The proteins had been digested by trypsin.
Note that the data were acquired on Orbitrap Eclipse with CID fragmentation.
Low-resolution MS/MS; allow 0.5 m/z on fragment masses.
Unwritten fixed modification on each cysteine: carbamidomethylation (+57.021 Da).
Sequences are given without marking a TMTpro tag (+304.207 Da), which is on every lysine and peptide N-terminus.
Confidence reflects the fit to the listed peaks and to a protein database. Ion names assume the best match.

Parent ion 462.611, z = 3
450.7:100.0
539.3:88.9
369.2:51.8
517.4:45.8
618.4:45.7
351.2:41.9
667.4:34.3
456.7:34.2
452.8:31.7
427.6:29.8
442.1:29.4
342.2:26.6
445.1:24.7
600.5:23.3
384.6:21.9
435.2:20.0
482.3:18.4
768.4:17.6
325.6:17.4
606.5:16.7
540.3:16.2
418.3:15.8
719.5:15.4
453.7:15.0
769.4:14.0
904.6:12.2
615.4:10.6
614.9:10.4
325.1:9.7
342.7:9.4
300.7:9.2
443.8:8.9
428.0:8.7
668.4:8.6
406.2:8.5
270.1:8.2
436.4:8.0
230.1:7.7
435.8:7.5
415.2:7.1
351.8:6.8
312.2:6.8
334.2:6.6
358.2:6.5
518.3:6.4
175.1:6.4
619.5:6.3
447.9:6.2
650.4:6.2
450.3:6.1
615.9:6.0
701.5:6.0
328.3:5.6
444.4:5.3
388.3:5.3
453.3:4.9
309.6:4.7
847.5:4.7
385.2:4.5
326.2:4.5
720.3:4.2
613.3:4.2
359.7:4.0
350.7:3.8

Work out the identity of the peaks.
175.1 → y1
312.2 → y2
369.2 → y3
482.3 → y4
539.3 → y5
270.1 → y5²⁺
667.4 → y6
334.2 → y6²⁺
768.4 → y7
384.6 → y7²⁺
435.2 → y8²⁺
418.3 → b1
517.4 → b2
618.4 → b3
719.5 → b4
847.5 → b5
904.6 → b6
452.8 → b6²⁺
606.5 → b9²⁺
351.2 → y3-H2O
650.4 → y6-NH3
701.5 → b4-H2O
443.8 → b6-H2O²⁺
456.7 → parent-H2O³⁺
518.3 → b2 isotope
540.3 → y5 isotope
619.5 → b3 isotope
668.4 → y6 isotope
720.3 → b4 isotope

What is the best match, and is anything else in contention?
  LVTTQGLGHR (0.99)

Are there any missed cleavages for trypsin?
No.